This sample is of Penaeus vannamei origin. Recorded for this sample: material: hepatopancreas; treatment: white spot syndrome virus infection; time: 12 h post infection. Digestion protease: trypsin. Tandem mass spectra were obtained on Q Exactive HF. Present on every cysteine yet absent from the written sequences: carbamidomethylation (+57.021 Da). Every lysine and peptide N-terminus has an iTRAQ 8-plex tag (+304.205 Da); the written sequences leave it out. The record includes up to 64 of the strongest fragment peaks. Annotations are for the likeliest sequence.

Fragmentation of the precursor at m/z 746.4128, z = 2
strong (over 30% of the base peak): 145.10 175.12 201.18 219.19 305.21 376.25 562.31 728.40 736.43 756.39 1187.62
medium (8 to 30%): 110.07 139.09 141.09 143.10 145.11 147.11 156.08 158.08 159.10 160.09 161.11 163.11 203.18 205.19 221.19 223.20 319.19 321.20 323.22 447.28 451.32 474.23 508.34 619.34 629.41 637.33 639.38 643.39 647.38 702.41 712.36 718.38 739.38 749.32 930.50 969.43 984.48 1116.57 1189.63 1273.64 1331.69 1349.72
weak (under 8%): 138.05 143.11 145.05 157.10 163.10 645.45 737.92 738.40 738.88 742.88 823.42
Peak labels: y1 +K 451.32, y2 +G 508.34, y3 +M 639.38, y4 +P 736.43, y6 +GH 930.50, y8 +AD 1116.57, b1 +A 376.25, b2 +A 447.28, b3 +D 562.31, b4 +G 619.34, b5 +H 756.39, b7 +PM 984.48, a5 728.40, H immonium 110.07, tag ion 305.21
Interpretation: AADGHPMGK, 0.99
Chemical formula: C50[13C]14H106N18[15N]2O18S
Mass error: -1.0 ppm
Backbone bonds with an ion: 8 of 8
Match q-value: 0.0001
Precursor neutral mass: 1490.811 Da
Termini: one end was not made by the enzyme
Stretches of unproven order: none